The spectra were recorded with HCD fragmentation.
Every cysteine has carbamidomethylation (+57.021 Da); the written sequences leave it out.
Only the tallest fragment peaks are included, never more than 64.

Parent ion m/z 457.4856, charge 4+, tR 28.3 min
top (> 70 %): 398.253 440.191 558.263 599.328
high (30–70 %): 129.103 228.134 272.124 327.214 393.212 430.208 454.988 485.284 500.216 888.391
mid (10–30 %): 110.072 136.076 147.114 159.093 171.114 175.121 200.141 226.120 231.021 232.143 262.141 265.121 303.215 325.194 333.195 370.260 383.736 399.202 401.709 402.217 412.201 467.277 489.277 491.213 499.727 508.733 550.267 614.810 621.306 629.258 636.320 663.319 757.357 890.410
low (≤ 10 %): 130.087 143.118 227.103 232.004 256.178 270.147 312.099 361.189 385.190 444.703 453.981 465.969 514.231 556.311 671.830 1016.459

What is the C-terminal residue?
Lysine (K).

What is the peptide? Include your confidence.
1. RVAASNIVQMKDDHDK 99%

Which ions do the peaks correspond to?
599.328 = b6, 558.263 = y9++, 398.253 = b4, 327.214 = b3, 500.216 = y8-NH3++, 129.103 = y1-H2O, 888.391 = y7, 228.134 = int NI, 485.284 = b5, 614.810 = y10++, 147.114 = y1, 467.277 = b5-H2O, 499.727 = y8-H2O++, 757.357 = y6, 370.260 = a4, 399.202 = y3, 629.258 = y5, 200.141 = int NI-CO, 508.733 = y8++, 110.072 = Imm-H, 262.141 = y2, 171.114 = int VA, 663.319 = y11-NH3++, 143.118 = int VA-CO, 1016.459 = y8, 256.178 = b2, 514.231 = y4, 671.830 = y11++, 130.087 = y1-NH3, 444.703 = y7++

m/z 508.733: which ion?
What appears at m/z 508.733 is y8++, namely the last 8 residues (QMKDDHDK), charge 2+.

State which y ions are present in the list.
y1, y2, y3, y4, y5, y6, y7, y8, y9, y10 and y11.

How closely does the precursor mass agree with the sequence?
The calculated m/z is 457.4849, so the error is +1.5 ppm.

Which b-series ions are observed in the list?
b2, b3, b4, b5 and b6.